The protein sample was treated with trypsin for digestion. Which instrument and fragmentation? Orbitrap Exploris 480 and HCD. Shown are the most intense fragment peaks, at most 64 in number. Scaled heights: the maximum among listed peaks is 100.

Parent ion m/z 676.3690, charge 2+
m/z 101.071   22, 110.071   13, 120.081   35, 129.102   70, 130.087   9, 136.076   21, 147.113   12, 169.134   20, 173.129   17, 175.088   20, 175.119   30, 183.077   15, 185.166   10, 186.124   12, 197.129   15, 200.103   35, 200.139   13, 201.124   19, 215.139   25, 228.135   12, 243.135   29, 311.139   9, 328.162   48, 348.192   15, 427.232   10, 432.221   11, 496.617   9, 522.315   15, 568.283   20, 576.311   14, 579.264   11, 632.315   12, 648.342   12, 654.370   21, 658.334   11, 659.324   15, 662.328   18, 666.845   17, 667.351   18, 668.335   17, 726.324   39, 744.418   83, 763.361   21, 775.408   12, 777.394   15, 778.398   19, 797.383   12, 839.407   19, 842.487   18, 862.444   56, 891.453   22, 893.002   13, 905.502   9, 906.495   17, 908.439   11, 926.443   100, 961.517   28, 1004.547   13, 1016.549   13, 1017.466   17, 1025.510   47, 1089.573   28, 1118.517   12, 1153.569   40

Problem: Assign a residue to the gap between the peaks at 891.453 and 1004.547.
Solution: A difference of 113.094 is observed; it matches leucine or isoleucine (L/I), residue mass 113.084.

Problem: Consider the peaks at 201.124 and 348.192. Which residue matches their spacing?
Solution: The residue matching the gap of 147.068 is phenylalanine (F), residue mass 147.068.

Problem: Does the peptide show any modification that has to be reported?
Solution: Negative.

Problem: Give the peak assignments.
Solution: 175.119 (y1 +R) | 648.342 (y6) | 763.361 (y7 +D) | 891.453 (y8 +K) | 1004.547 (y9 +L) | 576.311 (y10++ +F) | 201.124 (b2 +SL) | 348.192 (b3 +F) | 173.129 (a2) | 667.351 (p-H2O++) | 120.081 (F immonium)

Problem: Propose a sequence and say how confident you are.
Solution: SLFLKDDTGSIR - 99%

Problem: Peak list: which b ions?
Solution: b2 and b3.